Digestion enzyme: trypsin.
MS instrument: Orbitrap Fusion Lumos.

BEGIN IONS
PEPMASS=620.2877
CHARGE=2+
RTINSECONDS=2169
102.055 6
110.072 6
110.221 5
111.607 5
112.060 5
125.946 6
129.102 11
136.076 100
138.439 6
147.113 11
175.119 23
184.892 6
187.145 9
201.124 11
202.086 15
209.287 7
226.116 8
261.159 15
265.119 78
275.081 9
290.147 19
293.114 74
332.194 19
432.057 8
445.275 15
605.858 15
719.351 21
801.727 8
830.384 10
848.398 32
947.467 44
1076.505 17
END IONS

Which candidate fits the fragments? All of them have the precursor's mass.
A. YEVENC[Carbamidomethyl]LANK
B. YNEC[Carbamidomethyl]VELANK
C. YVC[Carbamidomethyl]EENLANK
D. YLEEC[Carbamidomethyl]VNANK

Pick A, YEVENC[Carbamidomethyl]LANK. Tally of matched b and y ions: 9 for A, 5 for B, 5 for C and 4 for D.

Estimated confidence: 99%
Fragment annotation: 102.055 imm. E, 129.102 y1-H2O, 136.076 imm. Y, 147.113 y1, 261.159 y2, 265.119 a2, 275.081 int. NC[Carbamidomethyl], 293.114 b2, 332.194 y3, 445.275 y4, 719.351 y6, 830.384 y7-H2O, 848.398 y7, 947.467 y8, 1076.505 y9